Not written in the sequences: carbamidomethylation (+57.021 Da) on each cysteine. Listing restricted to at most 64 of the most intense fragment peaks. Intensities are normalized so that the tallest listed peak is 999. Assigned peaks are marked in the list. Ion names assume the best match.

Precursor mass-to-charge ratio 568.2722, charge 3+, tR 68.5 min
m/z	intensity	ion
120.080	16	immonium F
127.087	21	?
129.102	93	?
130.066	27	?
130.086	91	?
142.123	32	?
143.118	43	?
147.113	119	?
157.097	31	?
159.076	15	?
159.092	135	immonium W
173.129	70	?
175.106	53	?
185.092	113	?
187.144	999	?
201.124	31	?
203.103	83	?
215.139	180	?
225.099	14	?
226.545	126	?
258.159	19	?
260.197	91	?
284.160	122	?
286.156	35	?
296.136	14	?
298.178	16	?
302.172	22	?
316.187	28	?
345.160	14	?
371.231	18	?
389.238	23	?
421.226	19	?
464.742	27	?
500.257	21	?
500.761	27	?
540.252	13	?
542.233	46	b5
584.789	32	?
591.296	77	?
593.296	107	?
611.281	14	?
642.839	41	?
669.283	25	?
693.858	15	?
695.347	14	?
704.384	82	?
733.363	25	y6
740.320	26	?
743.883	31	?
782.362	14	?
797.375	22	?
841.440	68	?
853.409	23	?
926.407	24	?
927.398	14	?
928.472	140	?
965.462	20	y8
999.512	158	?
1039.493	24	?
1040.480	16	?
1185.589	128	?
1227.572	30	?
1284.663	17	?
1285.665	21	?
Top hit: HAEGFPVTMSDVWAR - weak, 60%
Precursor neutral mass: 1701.795 Da
Probably co-isolated: TLTTVWASHLSDELK (3+), giving y1 147.113, b2 215.139, y2 260.197, b3 316.187, y3 389.238, y5 591.296, y6 704.384, y7 841.440, y8 928.472, y9 999.512, y10 1185.589, y11 1284.663

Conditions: The sample is from Fomitopsis pinicola. The peptides come from proteins digested with trypsin. Instrument: Orbitrap Exploris 480.